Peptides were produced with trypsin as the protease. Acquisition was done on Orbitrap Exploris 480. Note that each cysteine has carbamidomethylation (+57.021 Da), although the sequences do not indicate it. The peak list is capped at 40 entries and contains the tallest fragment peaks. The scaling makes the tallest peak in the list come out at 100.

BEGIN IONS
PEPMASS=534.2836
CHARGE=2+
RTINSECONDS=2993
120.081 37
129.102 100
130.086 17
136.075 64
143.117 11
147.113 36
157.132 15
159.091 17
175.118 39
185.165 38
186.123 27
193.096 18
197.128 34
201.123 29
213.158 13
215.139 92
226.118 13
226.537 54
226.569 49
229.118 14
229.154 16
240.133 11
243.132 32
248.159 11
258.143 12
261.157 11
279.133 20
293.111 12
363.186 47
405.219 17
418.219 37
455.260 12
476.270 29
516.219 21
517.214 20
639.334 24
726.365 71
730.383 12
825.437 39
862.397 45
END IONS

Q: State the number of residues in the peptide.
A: Length: 9 residues.

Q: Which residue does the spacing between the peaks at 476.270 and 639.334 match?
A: Taking the difference yields 163.064, in agreement with tyrosine (Y), residue mass 163.063.

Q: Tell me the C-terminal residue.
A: Lysine, written K.

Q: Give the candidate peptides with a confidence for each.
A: {"ELVSYISEK": "99%"}

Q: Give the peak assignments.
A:
129.102,y1-H2O
130.086,y1-NH3
136.075,Imm-Y
147.113,y1
215.139,a2
243.132,b2
258.143,y2-H2O
363.186,y3
476.270,y4
639.334,y5
726.365,y6
825.437,y7

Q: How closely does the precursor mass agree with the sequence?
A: Expected m/z 534.2846; deviation -1.9 ppm.

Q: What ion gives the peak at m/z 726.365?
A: The annotation at m/z 726.365 is y6, which stands for the last 6 residues (SYISEK), charge 1+.

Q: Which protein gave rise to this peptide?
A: ABC transporter ATP-binding protein (CBS1_05540, A0AAE6CDT7), residues 77 to 85.